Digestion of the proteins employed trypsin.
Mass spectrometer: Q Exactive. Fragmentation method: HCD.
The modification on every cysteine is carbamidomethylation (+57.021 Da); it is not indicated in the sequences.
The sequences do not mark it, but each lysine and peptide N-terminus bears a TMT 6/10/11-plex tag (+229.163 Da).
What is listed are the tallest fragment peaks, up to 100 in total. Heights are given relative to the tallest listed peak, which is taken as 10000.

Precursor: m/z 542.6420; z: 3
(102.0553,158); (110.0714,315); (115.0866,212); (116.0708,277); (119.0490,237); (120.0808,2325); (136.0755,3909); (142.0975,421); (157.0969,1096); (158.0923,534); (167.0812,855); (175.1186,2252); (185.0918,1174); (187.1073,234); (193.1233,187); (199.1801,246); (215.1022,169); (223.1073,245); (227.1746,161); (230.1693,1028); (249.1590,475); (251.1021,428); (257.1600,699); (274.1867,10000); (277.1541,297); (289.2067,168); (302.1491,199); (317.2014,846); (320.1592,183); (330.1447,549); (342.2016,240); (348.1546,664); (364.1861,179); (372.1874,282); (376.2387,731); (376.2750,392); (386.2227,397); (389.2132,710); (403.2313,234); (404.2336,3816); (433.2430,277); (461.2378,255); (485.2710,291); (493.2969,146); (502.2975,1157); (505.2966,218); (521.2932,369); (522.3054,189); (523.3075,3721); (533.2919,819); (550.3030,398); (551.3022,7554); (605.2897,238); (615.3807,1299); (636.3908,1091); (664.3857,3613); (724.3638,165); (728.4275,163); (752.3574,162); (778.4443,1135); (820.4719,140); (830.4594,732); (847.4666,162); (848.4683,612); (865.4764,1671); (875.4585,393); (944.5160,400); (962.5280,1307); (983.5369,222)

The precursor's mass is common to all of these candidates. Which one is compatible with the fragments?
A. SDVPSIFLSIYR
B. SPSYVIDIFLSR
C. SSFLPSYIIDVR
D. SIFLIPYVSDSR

Option C. Matched b and y ions: 2 for A, 3 for B, 14 for C and 2 for D.

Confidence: 99%
Marked peaks:
120.0808	imm. F
136.0755	imm. Y
157.0969	int(PS-CO)
158.0923	y1-NH3
167.0812	int(PS-H2O)
175.1186	y1
185.0918	int(PS)
187.1073	int(DV-CO)
199.1801	int(II-CO)
215.1022	int(DV)
223.1073	int(SY-CO)
227.1746	int(II)
230.1693	cleaved tag
249.1590	int(YI-CO)
251.1021	int(SY)
257.1600	y2-NH3
274.1867	y2
277.1541	int(YI)
289.2067	a1
317.2014	b1
330.1447	int(PSY-H2O)
342.2016	int(IID)
348.1546	int(PSY)
364.1861	int(SYI)
372.1874	y3-NH3
376.2387	a2
386.2227	b2-H2O
389.2132	y3
404.2336	b2
433.2430	y7 2+
461.2378	int(LPSY)
485.2710	y4-NH3
502.2975	y4
523.3075	a3
533.2919	b3-H2O
551.3022	b3
615.3807	y5
636.3908	a4
664.3857	b4
778.4443	y6
820.4719	a6
830.4594	b6-H2O
847.4666	y7-H2O
848.4683	b6
865.4764	y7
944.5160	y8-H2O
962.5280	y8